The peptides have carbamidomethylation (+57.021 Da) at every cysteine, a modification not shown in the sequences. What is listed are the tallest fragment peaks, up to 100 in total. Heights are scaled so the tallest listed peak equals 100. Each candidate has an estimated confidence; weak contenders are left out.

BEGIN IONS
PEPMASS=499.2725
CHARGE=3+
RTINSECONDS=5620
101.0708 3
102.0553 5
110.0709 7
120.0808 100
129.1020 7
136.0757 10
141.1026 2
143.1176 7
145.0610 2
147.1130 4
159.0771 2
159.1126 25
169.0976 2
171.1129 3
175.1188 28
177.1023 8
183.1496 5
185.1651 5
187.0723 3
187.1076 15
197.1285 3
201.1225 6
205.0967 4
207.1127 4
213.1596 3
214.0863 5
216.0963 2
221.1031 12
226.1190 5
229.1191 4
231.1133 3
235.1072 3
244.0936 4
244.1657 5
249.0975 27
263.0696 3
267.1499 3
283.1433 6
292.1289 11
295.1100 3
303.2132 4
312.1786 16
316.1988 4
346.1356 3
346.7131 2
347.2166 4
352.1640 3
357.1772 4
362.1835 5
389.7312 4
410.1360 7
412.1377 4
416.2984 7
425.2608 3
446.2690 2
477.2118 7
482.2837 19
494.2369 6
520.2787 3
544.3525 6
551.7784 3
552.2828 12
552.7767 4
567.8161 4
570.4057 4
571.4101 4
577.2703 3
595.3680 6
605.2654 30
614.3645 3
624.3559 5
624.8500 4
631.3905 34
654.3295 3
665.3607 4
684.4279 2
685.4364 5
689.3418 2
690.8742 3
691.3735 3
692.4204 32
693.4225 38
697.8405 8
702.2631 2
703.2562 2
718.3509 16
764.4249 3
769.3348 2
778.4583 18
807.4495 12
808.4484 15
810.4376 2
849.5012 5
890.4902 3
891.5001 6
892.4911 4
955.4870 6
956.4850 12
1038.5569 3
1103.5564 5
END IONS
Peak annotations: 175.1188 y1, 303.2132 y2, 416.2984 y3, 544.3525 y4, 631.3905 y5, 316.1988 y5++, 778.4583 y6, 389.7312 y6++, 446.2690 y7++, 567.8161 y9++, 624.3559 y10++, 249.0975 b2, 362.1835 b3, 477.2118 b4, 605.2654 b5, 718.3509 b6, 614.3645 y5-NH3, 221.1031 a2, 577.2703 a5, 201.1225 int(LD-CO), 207.1127 int(FS-CO), 216.0963 int(SQ), 229.1191 int(LD), 235.1072 int(FS), 244.0936 int(DQ), 357.1772 int(LDQ), 494.2369 int(HLDQ), 101.0708 immonium Q, 110.0709 immonium H, 120.0808 immonium F
Sequence: (-17.03)-QHLDQLFSQLKR
Reliability: 50%
Not ruled out: (-17.03)-QHIDQLFSQLKR (confidence 50%)
I/L variants: identical fragment masses.
Observed mass: 1494.796 Da
Probably mixed in: VSGFFM(+15.99)DPLGIHR (3+, m/z 497.92): 187.1076 b2, 312.1786 y2, 425.2608 y3, 482.2837 y4, 595.3680 y5, 692.4204 y6, 807.4495 y7

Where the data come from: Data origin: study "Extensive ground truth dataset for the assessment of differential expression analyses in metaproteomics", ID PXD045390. Proteins were digested with trypsin. Tandem mass spectra were obtained on Orbitrap Exploris 480 by means of HCD fragmentation.